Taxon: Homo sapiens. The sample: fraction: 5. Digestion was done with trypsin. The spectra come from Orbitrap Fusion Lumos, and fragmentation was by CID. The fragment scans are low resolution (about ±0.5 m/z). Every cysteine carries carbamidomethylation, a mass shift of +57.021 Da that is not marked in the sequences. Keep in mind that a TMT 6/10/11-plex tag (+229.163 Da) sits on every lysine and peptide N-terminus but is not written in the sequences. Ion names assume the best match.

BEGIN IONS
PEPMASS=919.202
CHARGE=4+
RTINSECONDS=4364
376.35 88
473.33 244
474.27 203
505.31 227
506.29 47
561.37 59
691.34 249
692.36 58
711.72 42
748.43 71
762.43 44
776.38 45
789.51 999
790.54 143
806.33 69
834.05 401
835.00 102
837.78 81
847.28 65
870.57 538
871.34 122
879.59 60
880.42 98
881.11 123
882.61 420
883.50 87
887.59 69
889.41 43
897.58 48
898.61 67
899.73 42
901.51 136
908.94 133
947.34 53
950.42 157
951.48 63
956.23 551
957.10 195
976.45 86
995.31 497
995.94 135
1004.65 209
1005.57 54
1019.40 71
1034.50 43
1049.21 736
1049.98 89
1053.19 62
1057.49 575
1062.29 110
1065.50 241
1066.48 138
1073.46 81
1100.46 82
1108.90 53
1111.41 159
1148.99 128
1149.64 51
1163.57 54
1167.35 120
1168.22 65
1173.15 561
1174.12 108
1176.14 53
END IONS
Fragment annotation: 376.35 -> y_1 +K, 505.31 -> y_2 +E, 691.34 -> y_4 +AD, 806.33 -> y_5 +D, 1034.50 -> y_7 +VE, 1163.57 -> y_8 +E, 789.51 -> y_10^2+ +GK, 882.61 -> y_12^2+ +AD, 1004.65 -> y_14^2+ +ED, 870.57 -> y_17^3+ +KED, 908.94 -> y_18^3+ +D, 976.45 -> y_20^3+ +SD, 1111.41 -> y_23^3+ +FEE, 748.43 -> b_4, 950.42 -> b_6 +SD, 1065.50 -> b_7 +D, 776.38 -> b_9^2+ +KE, 834.05 -> b_10^2+ +D, 898.61 -> b_11^2+ +E, 956.23 -> b_12^2+ +D, 1049.21 -> b_14^2+ +AD, 881.11 -> b_17^3+ +GKE, 995.31 -> b_20^3+ +VED, 1057.49 -> b_22^3+ +AD, 1100.46 -> b_23^3+ +E, 1062.29 -> y_15^2+ or y_22^3+, 506.29 -> y_2 iso1, 692.36 -> y_4 iso1, 951.48 -> b_6 iso1, 1066.48 -> b_7 iso1
Best hit: LFEESDDKEDEDADGKEVEDADEK, near certain, 99%
Modified residues: only the fixed ones | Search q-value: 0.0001 | Source protein: 17S U2 SnRNP complex component HTATSF1 (HTATSF1, O43719) | Location: 672-695 | Measured neutral mass: 3672.779 Da